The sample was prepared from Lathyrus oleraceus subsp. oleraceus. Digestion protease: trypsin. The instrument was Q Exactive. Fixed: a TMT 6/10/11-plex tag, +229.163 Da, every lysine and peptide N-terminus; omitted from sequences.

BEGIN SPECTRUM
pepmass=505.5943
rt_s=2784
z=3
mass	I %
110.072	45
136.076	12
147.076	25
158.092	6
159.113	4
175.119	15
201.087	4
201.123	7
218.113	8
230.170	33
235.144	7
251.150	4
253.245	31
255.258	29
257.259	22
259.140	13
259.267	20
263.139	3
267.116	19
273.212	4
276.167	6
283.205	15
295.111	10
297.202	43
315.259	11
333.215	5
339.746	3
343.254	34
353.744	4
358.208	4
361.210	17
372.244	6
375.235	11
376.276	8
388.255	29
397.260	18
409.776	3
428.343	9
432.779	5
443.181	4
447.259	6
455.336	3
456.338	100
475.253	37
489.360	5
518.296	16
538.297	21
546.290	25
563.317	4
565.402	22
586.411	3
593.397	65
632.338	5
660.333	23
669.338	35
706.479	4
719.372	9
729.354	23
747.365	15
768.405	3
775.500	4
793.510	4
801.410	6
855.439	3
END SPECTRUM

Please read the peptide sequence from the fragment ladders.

Precursor m/z 505.5943 at 3+ works out to 1513.761 Da neutral mass.

y ladder, read from the C-terminal end, beginning with water plus a proton (19.018):
y1 175.119: +156.101 = R
y2 276.167: +101.048 = T
y3 375.235: +99.068 = V
y4 538.297: +163.062 = Y
y5 669.338: +131.041 = M
y6 768.405: +99.067 = V
y7 855.439: +87.034 = S
MH+ minus the last y ion: 659.33 = a gap, left open

The b-ion series, read from the N-terminus, with a start of 1.007 (one proton):
b1 361.210: +360.203 = M with the terminal +229.16
b2 475.253: +114.043 = N
b3 546.290: +71.037 = A
b4 660.333: +114.043 = N
b5 747.365: +87.032 = S

This spectrum was matched to MNANSVMYVTR, which has a computed mass of 1513.758 Da.

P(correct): 0.99
Fragment annotation: y1 (175.12), y2 (276.17), y3 (375.24), y4 (538.30), y5 (669.34), y6 (768.41), y7 (855.44), b1 (361.21), b2 (475.25), b3 (546.29), b4 (660.33), b5 (747.37), y1-NH3 (158.09), y2-NH3 (259.14), y3-NH3 (358.21), b5-H2O (729.35), a1 (333.22), a2 (447.26), a3 (518.30), a4 (632.34), a5 (719.37), Y immonium (136.08), intact tag (230.17)